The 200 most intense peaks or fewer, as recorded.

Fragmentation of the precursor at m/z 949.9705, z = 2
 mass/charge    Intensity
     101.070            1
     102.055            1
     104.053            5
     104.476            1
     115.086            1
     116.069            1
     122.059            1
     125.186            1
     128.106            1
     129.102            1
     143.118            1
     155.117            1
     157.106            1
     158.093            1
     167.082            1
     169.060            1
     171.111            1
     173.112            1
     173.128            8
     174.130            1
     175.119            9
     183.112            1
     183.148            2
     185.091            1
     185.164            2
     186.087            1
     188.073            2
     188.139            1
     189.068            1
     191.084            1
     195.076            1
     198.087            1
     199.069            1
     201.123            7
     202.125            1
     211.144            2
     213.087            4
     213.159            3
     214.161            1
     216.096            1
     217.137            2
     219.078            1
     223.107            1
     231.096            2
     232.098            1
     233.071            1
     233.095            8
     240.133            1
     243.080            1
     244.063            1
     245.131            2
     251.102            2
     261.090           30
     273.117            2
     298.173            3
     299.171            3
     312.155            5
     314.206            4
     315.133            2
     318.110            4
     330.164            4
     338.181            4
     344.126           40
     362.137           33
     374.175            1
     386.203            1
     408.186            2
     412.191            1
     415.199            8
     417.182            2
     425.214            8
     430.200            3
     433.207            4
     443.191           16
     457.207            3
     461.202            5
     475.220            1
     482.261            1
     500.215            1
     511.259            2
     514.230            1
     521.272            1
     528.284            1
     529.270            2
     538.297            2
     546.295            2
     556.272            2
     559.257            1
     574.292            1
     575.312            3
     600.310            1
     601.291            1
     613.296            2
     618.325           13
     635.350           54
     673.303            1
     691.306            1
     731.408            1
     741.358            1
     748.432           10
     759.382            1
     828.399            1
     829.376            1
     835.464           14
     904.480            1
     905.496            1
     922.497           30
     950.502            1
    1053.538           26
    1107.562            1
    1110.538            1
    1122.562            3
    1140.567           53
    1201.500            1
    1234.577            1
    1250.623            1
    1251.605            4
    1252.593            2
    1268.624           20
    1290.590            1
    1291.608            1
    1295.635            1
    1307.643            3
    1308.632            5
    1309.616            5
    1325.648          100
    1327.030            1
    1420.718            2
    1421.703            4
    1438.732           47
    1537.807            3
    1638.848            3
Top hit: METVLGQSMSSLPLSYR
Estimated probability: 0.99
Mods: none
Chemical formula: C81H135N21O27S2
Mass error: -0.7 ppm
Precursor neutral mass: 1897.926 Da
Order not shown by the fragments: M1-E2
Peak assignments: Imm-Q (101.070), Imm-E (102.055), Imm-M (104.053), LG-CO internal (143.118), y1-H2O (157.106), y1-NH3 (158.093), LG internal (171.111), TV-CO internal (173.128), TV-CO internal iso1 (174.130), y1 (175.119), TV-H2O internal (183.112), LP-CO internal (183.148), VL-CO internal (185.164), GQ internal (186.087), SM-CO internal (191.084), QS-H2O internal (198.087), TV internal (201.123), TV internal iso1 (202.125), LP internal (211.144), ET-H2O internal (213.087), VL internal (213.159), VL internal iso1 (214.161), QS internal (216.096), SM internal (219.078), SY-CO internal (223.107), ET internal (231.096), ET internal iso1 (232.098), a2 (233.095), b2-H2O (243.080), SY internal (251.102), b2 (261.090), GQS internal (273.117), SLP internal (298.173), LGQ internal (299.171), ETV-H2O internal (312.155), TVL internal (314.206), ETV internal (330.164), y2 (338.181), b3-H2O (344.126), b3 (362.137), LGQS internal (386.203), y3-NH3 (408.186), y3 (425.214), a4 (433.207), b4-H2O (443.191), b4 (461.202), y4-NH3 (521.272), y4 (538.297), a5 (546.295), b5 (574.292), b6-H2O (613.296), y5-NH3 (618.325), y5 (635.350), y6-NH3 (731.408), b7-H2O (741.358), y6 (748.432), b8-NH3 (829.376), y7 (835.464), y8-H2O (904.480), y8 (922.497), y9 (1053.538), y10-H2O (1122.562), y10 (1140.567), y11-H2O (1250.623), y11-NH3 (1251.605), y11 (1268.624), y12-H2O (1307.643), y12-NH3 (1308.632), y12 (1325.648), y13-H2O (1420.718), y13-NH3 (1421.703), y13 (1438.732), y14 (1537.807), y15 (1638.848)

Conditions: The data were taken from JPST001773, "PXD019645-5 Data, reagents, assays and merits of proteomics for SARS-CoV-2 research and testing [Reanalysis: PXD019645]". Digestion was done with trypsin. Mass spectrometer: Orbitrap Fusion Lumos.